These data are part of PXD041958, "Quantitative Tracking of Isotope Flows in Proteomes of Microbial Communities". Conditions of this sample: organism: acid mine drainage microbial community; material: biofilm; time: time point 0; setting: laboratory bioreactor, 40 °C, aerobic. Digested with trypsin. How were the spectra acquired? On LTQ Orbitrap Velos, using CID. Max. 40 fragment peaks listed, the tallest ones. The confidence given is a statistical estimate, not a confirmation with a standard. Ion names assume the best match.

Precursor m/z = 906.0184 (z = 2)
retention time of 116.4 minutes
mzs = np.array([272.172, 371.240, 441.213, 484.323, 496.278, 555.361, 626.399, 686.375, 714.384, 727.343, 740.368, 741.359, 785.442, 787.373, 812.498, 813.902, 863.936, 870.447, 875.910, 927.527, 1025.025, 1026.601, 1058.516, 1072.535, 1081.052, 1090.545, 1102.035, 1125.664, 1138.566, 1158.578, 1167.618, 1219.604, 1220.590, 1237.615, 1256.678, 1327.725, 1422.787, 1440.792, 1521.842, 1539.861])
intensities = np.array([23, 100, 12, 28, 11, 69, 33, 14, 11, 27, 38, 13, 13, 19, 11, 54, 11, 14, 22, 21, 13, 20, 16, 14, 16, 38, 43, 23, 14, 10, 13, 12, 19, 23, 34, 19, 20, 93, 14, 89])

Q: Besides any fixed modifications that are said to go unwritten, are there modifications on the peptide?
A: No modification to report.

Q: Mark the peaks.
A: y2 = 272.172; y3 = 371.240; y4 = 484.323; y5 = 555.361; y6 = 626.399; b7 = 686.375; b8 = 785.442; y8 = 812.498; y9 = 927.527; y10 = 1026.601; y11 = 1125.664; b12-H2O = 1167.618; b13 = 1256.678; b14 = 1327.725; b15-H2O = 1422.787; b15 = 1440.792; b16-H2O = 1521.842; b16 = 1539.861

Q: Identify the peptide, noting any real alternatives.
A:
- SGSIDLIVVDSVAALVPR: 99%

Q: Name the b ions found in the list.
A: b7, b8, b13, b14, b15 and b16.

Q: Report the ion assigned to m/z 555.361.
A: The ion observed at m/z 555.361 is y5. It represents the last 5 residues (ALVPR), charge 1+.

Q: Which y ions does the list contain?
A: y2, y3, y4, y5, y6, y8, y9, y10 and y11.